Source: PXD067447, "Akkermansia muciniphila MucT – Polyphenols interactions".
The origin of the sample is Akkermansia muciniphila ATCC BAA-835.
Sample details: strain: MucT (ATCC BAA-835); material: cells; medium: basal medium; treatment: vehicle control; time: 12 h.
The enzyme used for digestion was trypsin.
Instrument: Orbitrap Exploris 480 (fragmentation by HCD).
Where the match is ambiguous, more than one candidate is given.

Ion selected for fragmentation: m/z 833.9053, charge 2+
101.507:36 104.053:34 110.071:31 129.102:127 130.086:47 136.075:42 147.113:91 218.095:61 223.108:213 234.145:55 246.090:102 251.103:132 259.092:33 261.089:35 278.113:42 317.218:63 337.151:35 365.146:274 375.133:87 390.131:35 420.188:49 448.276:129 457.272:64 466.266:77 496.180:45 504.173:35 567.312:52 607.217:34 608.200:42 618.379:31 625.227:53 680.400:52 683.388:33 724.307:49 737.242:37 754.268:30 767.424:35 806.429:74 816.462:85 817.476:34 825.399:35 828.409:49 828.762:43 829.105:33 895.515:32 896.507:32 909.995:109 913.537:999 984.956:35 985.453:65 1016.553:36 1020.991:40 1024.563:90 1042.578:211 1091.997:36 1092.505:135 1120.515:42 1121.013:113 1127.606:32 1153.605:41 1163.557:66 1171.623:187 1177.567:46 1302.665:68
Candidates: {"SYNMEEPPTAVTLSK": 0.99}
Modifications: none | Backbone bonds with an ion: 9 of 14 | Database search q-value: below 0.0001 | Protein's organism: Akkermansia muciniphila | Observed mass: 1665.796 Da
Assignments:
147.113 → y(1)
234.145 → y(2)
448.276 → y(4)
618.379 → y(6)
913.537 → y(9)
457.272 → y(9)++
1042.578 → y(10)
1171.623 → y(11)
1302.665 → y(12)
251.103 → b(2)
365.146 → b(3)
496.180 → b(4)
625.227 → b(5)
754.268 → b(6)
129.102 → y(1)-H2O
130.086 → y(1)-NH3
895.515 → y(9)-H2O
896.507 → y(9)-NH3
1024.563 → y(10)-H2O
1153.605 → y(11)-H2O
607.217 → b(5)-H2O
608.200 → b(5)-NH3
737.242 → b(6)-NH3
223.108 → a(2)
337.151 → a(3)
825.399 → precursor-NH3++
218.095 → internal-NM-CO
246.090 → internal-NM
259.092 → internal-EE
261.089 → internal-ME
278.113 → internal-YN
375.133 → internal-NME
390.131 → internal-MEE
466.266 → internal-PPTAV
504.173 → internal-NMEE
567.312 → internal-PPTAVT
104.053 → immonium M
136.075 → immonium Y